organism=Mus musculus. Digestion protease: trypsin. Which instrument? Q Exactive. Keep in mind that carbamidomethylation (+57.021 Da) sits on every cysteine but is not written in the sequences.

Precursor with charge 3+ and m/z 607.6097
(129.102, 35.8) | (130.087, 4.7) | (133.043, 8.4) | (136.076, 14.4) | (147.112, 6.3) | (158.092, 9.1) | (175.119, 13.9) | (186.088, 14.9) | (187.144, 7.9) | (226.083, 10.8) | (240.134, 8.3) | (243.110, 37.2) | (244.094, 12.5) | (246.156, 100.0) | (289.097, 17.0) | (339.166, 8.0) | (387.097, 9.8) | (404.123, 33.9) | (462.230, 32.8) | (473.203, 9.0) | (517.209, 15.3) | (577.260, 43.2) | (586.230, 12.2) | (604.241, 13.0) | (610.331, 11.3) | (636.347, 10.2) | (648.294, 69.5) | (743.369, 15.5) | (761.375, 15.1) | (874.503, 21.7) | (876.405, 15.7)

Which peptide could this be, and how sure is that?
CQDLSVNQDLADTDAR - high

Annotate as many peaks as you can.
175.119: y1 +R
246.156: y2 +A
462.230: y4 +TD
577.260: y5 +D
648.294: y6 +A
761.375: y7 +L
876.405: y8 +D
289.097: b2 +CQ
404.123: b3 +D
517.209: b4 +L
604.241: b5 +S
158.092: y1-NH3
743.369: y7-H2O
387.097: b3-NH3
586.230: b5-H2O
133.043: a1
243.110: internal NQ
244.094: internal QD

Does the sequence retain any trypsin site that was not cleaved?
No site was missed.

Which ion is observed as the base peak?
That's y2 at m/z 246.156, in other words the last 2 residues (AR), charge 1+.

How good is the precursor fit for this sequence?
Calculated m/z: 607.6075; error: +3.6 ppm.